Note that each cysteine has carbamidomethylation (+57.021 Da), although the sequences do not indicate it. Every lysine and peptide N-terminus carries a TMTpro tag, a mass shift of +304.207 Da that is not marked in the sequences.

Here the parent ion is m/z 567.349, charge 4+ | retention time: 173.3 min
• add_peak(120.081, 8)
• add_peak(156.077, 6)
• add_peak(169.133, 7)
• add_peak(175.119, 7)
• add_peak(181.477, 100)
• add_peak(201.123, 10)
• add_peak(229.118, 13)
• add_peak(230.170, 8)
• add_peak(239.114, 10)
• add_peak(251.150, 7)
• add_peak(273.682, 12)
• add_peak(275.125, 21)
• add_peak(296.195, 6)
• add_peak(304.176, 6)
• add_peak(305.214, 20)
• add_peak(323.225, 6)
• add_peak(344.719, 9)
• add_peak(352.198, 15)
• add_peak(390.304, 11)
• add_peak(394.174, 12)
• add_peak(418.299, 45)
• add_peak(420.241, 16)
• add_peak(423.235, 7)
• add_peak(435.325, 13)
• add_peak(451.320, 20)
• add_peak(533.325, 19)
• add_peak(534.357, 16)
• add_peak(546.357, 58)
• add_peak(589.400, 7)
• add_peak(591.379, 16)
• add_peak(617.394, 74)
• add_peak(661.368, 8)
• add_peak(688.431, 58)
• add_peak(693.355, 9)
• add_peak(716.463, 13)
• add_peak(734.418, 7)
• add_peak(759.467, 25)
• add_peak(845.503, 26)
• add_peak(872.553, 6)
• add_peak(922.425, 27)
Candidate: LQAVEVVITHLAPGT[Dehydrated]K (probable, 90%)
Modified residues: dehydration on T15
Chemical formula: C92[13C]14H178N22[15N]4O27
Calculated monoisotopic mass: 2265.3706 Da
Share of listed intensity explained: 62%
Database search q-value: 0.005
Stretches of unproven order: V6-H10
Fragment ions:
b3: 617.394
y4: 688.431
b2: 546.357
b1: 418.299
b5: 845.503
y5: 759.467
y1: 451.320
tag ion: 305.214
y3: 591.379
y2: 534.357
int(ITH): 352.198
b4: 716.463
int(VE): 229.118
a1: 390.304
int(TH): 239.114
int(VE-CO): 201.123
y4^2+: 344.719
int(HL): 251.150
int(THLA): 423.235
a3: 589.400
y3^2+: 296.195
y6: 872.553

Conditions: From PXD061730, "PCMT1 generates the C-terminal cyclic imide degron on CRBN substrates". Species in the dataset: Homo sapiens and Mus musculus. Sample conditions: run type: fraction series; material: hippocampus; tmt channels: wild type and Crbn knockout mice (4 each); fraction: 14. The peptides result from digestion with trypsin. Data were collected with HCD fragmentation on Orbitrap Eclipse.